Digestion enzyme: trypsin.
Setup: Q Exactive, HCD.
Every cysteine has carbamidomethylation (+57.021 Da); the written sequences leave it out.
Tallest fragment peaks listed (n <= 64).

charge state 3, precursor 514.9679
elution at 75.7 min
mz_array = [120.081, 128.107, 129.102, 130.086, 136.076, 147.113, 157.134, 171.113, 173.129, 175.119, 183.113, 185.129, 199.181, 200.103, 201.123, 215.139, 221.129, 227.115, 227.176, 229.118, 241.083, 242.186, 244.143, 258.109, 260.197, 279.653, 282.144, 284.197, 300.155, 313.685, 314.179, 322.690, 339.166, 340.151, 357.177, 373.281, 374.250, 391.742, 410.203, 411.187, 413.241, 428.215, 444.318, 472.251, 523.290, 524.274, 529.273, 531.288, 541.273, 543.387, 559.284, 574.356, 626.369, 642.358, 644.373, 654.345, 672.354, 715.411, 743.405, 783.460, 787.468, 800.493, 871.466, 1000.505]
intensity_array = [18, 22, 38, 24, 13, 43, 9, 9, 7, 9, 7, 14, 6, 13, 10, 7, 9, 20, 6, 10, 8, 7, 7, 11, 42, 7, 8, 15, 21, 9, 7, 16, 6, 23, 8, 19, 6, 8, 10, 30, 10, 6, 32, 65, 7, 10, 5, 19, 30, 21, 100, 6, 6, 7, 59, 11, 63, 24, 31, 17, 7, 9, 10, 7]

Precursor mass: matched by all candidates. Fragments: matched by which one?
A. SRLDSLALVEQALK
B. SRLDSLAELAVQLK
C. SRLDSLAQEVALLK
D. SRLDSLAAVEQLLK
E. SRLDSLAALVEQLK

Choice C (SRLDSLAQEVALLK).

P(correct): 99%
What each peak is:
129.102	y1-18
130.086	y1-17
147.113	y1
157.134	internal LA-28
171.113	internal VA
173.129	internal SL-28
183.113	internal SL-18
185.129	internal LA
199.181	internal LL-28
200.103	internal AQ
201.123	internal SL
227.115	b2-17
227.176	internal LL
229.118	internal LD
242.186	y2-18
244.143	b2
258.109	internal QE
260.197	y2
282.144	internal EVA-18
284.197	internal VAL
300.155	internal EVA
339.166	internal QEV-18
357.177	internal QEV
373.281	y3
391.742	y7-18^2+
413.241	internal EVAL
428.215	internal AQEV
444.318	y4
472.251	b4
531.288	a5
541.273	b5-18
543.387	y5
559.284	b5
642.358	b12^2+
715.411	a7
743.405	b7
783.460	y7-17
800.493	y7
871.466	b8
1000.505	b9